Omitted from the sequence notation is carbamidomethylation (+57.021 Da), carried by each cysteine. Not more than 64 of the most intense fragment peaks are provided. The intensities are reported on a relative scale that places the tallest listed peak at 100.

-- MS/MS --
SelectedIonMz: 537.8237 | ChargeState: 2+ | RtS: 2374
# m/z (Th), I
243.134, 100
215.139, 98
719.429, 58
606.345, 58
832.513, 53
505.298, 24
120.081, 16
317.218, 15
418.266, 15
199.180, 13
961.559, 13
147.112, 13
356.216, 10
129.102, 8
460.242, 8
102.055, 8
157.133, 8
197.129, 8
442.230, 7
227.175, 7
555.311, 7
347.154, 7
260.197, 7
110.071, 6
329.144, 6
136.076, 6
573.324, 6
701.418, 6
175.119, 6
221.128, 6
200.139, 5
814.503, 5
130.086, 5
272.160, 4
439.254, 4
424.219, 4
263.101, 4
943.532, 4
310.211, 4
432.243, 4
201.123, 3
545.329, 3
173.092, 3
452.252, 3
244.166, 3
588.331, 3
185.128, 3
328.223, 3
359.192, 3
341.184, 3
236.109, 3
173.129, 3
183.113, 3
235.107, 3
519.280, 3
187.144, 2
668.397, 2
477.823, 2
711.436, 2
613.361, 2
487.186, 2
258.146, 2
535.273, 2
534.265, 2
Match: LEILTSTGIK
Assignment confidence: 99%
Mods: none | Precursor error: -0.4 ppm | Share of listed intensity explained: 75% | Cleavages seen: 9 of 9 | Neutral mass: 1073.633 Da | Residues the ladder does not order: none
Peak identities:
- immonium E, 102.055
- y1-18, 129.102
- y1-17, 130.086
- y1, 147.112
- internal IL-28, 199.180
- a2, 215.139
- internal IL, 227.175
- b2, 243.134
- y2, 260.197
- internal TGI, 272.160
- y3, 317.218
- a3, 328.223
- internal TSTG, 347.154
- b3, 356.216
- internal STGI, 359.192
- y4, 418.266
- y5, 505.298
- y6-18, 588.331
- y6, 606.345
- y7-18, 701.418
- y7, 719.429
- y8-18, 814.503
- y8, 832.513
- y9, 961.559

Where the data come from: Peptides were fragmented with HCD. Source: synthetic peptides.